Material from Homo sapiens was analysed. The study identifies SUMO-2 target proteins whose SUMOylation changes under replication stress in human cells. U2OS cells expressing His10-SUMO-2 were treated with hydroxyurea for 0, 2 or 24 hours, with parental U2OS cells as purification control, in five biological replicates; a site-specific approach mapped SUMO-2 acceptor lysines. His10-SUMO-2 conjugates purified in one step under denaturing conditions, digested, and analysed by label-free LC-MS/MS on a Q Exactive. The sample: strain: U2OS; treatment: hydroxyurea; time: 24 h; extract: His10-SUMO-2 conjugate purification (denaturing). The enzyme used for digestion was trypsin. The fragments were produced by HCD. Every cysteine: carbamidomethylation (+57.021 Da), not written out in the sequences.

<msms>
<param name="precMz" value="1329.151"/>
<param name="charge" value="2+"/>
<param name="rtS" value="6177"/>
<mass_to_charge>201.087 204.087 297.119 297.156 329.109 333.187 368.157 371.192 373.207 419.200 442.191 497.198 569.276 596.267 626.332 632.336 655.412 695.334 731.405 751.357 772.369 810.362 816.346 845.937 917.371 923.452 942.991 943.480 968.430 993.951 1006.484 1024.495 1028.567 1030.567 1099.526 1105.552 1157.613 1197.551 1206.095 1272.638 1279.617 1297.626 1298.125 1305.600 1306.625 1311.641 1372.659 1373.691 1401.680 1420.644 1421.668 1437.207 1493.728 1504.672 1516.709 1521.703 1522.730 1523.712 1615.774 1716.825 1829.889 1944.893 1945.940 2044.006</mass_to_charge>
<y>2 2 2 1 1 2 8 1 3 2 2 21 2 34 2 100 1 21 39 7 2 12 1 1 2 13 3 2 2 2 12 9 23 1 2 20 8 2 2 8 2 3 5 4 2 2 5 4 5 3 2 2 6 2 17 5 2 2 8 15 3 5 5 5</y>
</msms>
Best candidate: QNAAEVVDLTVDEDEPTVVPTTSAR selected as M+1 (prob. 0.80); Q(deam)NAAEVVDLTVDEDEPTVVPTTSAR (prob. 0.05)
A deamidated peptide is hard to tell from a heavier isotope of the unmodified one.
Observed mass: 2656.287 Da (M+1 peak)
Assigned peaks under the best match: 201.087 internal AE, 297.119 b3-NH3, 333.187 y3, 368.157 b4-NH3, 371.192 internal AAEV, 497.198 b5-NH3, 596.267 b6-NH3, 632.336 y6, 695.334 b7-NH3, 731.405 y7, 810.362 b8-NH3, 923.452 b9-NH3, 1024.495 b10-NH3, 1028.567 y10, 1157.613 y11, 1272.638 y12, 1401.680 y13, 1516.709 y14, 1615.774 y15, 1716.825 y16, 2044.006 y19